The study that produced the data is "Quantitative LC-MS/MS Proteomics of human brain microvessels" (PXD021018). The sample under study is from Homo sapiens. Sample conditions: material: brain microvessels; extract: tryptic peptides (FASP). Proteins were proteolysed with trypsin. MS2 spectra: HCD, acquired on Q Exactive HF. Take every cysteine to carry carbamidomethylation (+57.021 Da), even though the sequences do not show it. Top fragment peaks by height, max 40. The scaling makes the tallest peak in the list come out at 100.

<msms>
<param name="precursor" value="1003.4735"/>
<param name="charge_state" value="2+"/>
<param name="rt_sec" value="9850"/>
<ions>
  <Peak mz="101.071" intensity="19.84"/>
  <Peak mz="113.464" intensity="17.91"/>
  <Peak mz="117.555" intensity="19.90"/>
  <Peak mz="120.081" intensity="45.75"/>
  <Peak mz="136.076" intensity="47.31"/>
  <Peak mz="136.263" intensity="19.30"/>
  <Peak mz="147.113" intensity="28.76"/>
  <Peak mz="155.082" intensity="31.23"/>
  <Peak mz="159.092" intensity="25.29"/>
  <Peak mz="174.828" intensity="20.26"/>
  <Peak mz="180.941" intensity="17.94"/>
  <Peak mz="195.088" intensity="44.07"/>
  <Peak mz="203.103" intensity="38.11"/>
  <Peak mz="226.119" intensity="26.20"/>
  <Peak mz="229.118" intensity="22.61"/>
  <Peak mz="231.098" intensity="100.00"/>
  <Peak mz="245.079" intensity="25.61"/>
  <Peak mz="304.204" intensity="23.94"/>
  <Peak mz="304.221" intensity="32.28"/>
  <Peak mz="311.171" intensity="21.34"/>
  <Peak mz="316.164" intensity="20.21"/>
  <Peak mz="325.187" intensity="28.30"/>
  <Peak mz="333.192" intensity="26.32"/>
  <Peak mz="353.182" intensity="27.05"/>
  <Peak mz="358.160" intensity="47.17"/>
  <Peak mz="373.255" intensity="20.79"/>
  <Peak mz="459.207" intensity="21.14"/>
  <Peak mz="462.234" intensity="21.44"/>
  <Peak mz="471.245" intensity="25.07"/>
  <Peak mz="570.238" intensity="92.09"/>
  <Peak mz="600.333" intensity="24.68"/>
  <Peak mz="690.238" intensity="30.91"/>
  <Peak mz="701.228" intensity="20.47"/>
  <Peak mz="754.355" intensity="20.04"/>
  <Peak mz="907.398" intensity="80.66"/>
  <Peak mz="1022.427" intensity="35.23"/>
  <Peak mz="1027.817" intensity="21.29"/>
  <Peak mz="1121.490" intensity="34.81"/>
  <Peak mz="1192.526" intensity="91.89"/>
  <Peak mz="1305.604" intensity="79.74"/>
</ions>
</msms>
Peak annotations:
147.11  y1
333.19  y2
462.23  y3
907.40  y7
1022.43  y8
1121.49  y9
1192.53  y10
1305.60  y11
231.10  b2
459.21  b4
316.16  y2-NH3
570.24  b5-H2O
203.10  a2
229.12  internal LD
245.08  internal DE
358.16  internal ELD
471.25  internal LDEL
101.07  immonium Q
159.09  immonium W
Likeliest peptide: TELDELLAVDGQEMEWK - confident
Mods: none; Elemental formula: C87H136N20O32S; Calculated monoisotopic mass: 2004.9350 Da; Error: -1.3 ppm; Intensity explained: 60%; Taxon: Homo sapiens; Measured neutral mass: 2004.932 Da; Residues whose order the peaks leave open: T1-E2, L3-D4, E5-L6, G11-M14